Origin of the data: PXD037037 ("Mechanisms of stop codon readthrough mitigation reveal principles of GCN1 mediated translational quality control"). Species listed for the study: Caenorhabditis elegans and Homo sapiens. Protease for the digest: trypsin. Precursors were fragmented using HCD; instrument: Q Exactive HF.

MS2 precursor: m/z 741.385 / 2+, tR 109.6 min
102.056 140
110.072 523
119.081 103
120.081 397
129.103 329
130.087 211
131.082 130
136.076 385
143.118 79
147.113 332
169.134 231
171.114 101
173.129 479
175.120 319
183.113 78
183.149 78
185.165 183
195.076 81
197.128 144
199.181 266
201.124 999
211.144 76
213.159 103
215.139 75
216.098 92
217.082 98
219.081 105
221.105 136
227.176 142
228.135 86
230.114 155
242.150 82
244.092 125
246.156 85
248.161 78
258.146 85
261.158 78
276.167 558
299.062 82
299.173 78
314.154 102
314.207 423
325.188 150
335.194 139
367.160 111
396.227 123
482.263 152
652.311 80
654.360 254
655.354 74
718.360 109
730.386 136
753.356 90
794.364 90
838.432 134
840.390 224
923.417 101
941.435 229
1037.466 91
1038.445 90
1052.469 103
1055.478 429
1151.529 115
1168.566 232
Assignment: SLLLNTSTNFDTR
ID confidence: 99%
Mods: none; Formula: C63H104N18O23; Explained intensity: 48%; Bonds covered: 9 of 12; Protein: Helicase ssl-1 (ssl-1, Q9NEL2); Observed mass: 1480.755 Da
Annotation:
102.056 140 unknown
110.072 523 unknown
119.081 103 unknown
120.081 397 imm(F)
129.103 329 unknown
130.087 211 unknown
131.082 130 unknown
136.076 385 unknown
143.118 79 unknown
147.113 332 unknown
169.134 231 unknown
171.114 101 unknown
173.129 479 a2
175.120 319 y1
183.113 78 b2-H2O
183.149 78 unknown
185.165 183 unknown
195.076 81 unknown
197.128 144 unknown
199.181 266 internal LL-CO
201.124 999 b2
211.144 76 unknown
213.159 103 unknown
215.139 75 unknown
216.098 92 internal NT
217.082 98 internal DT
219.081 105 unknown
221.105 136 unknown
227.176 142 internal LL
228.135 86 internal LN
230.114 155 unknown
242.150 82 unknown
244.092 125 unknown
246.156 85 unknown
248.161 78 unknown
258.146 85 unknown
261.158 78 unknown
276.167 558 y2
299.062 82 unknown
299.173 78 unknown
314.154 102 unknown
314.207 423 b3
325.188 150 unknown
335.194 139 unknown
367.160 111 unknown
396.227 123 unknown
482.263 152 unknown
652.311 80 y5
654.360 254 unknown
655.354 74 unknown
718.360 109 unknown
730.386 136 unknown
753.356 90 y6
794.364 90 unknown
838.432 134 unknown
840.390 224 y7
923.417 101 y8-H2O
941.435 229 y8
1037.466 91 y9-H2O
1038.445 90 y9-NH3
1052.469 103 unknown
1055.478 429 y9
1151.529 115 y10-NH3
1168.566 232 y10